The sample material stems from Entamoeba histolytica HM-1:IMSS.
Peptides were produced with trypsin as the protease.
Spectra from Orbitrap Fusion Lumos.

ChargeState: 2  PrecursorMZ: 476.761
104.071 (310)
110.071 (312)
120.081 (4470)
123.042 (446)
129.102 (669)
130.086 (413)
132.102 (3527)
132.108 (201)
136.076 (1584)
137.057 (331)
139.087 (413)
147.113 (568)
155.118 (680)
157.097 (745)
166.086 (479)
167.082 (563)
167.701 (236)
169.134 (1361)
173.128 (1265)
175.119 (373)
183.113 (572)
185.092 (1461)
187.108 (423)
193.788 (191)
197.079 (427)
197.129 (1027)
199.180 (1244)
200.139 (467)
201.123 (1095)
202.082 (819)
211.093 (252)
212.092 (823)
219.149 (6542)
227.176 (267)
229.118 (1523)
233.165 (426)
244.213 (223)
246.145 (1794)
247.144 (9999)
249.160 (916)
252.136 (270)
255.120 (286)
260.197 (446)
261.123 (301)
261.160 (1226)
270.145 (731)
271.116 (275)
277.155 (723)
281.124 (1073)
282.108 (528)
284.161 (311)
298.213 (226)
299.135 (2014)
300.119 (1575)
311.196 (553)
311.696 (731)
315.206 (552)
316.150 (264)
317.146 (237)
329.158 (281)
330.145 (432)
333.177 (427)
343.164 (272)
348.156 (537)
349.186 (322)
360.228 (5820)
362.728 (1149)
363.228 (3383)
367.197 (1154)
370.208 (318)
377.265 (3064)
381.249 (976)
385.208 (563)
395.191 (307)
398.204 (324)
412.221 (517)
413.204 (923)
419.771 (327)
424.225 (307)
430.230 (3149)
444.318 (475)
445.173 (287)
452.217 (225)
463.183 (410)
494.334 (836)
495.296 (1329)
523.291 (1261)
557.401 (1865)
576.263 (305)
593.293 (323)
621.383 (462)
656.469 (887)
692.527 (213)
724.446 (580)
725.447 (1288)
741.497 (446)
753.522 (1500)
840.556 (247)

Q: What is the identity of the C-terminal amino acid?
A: Leucine or isoleucine [L/I].

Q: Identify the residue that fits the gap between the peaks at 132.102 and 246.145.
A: It works out to 114.043, which fits asparagine (N) (residue mass 114.043).

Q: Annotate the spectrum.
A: 132.102 (y(1) +I), 246.145 (y(2) +N), 333.177 (y(3) +S), 430.230 (y(4) +P), 593.293 (y(5) +Y), 247.144 (b(2) +VF), 360.228 (b(3) +L), 523.291 (b(4) +Y), 229.118 (y(2)-NH3), 316.150 (y(3)-NH3), 412.221 (y(4)-H2O), 413.204 (y(4)-NH3), 576.263 (y(5)-NH3), 219.149 (a(2)), 495.296 (a(4)), 157.097 (int(PS-CO)), 167.082 (int(PS-H2O)), 185.092 (int(PS)), 202.082 (int(SN)), 233.165 (int(FL-CO)), 249.160 (int(LY-CO)), 261.123 (int(YP)), 261.160 (int(FL)), 277.155 (int(LY)), 281.124 (int(PSN-H2O)), 299.135 (int(PSN)), 330.145 (int(YPS-H2O)), 348.156 (int(YPS)), 424.225 (int(FLY)), 120.081 (imm. F), 136.076 (imm. Y)

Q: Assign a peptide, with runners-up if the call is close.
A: VFLYPSNI (confidence 99%)
Probable co-eluting peptide: LSPVLAILK/2 at m/z 477.32, with 147.113 (y(1)), 201.123 (b(2)), 260.197 (y(2)), 444.318 (y(4)), 557.401 (y(5)), 656.469 (y(6)), 753.522 (y(7)), 840.556 (y(8))